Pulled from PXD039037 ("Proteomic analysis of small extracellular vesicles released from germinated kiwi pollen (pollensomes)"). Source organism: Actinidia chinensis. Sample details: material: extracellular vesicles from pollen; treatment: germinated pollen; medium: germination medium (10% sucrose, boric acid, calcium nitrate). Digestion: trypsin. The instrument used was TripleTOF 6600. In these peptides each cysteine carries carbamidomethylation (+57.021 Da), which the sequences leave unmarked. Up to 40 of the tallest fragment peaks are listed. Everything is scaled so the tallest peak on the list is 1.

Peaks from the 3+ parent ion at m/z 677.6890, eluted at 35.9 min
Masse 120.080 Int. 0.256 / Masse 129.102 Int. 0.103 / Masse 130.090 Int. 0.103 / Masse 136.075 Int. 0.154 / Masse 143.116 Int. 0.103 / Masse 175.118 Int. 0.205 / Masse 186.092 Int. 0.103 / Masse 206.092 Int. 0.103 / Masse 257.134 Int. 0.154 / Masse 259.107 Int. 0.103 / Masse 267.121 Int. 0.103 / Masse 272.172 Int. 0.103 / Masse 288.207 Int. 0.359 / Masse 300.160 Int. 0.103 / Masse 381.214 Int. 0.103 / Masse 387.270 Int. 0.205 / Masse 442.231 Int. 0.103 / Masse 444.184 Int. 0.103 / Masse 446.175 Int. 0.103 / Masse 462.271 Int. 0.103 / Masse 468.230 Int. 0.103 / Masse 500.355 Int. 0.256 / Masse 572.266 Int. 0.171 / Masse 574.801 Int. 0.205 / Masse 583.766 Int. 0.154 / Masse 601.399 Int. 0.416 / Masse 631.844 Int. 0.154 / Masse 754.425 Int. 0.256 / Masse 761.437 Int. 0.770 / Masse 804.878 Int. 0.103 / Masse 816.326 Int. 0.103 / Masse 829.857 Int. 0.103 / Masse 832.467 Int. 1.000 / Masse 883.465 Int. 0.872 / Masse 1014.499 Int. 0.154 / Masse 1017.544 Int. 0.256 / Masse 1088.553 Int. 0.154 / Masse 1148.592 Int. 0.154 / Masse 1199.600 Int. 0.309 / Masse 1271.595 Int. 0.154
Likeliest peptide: LIHFSGVEMGQACTIVLR [0.99]
Mods: only the fixed ones; Chemical formula: C89H147N25O25S2; Precursor error: +0.5 ppm; Intensity explained: 68%; Backbone bonds with an ion: 10 of 17; Organism: Actinidia chinensis; Stretches of unproven order: L1-V7, G10-Q11
Ion assignments: 120.080 (immonium F), 175.118 (y1), 288.207 (y2), 381.214 (y6 2+), 387.270 (y3), 442.231 (b8 2+), 500.355 (y4), 574.801 (y10 2+), 601.399 (y5), 754.425 (b7), 761.437 (y6), 832.467 (y7), 883.465 (b8), 1014.499 (b9), 1017.544 (y9), 1148.592 (y10), 1199.600 (b11)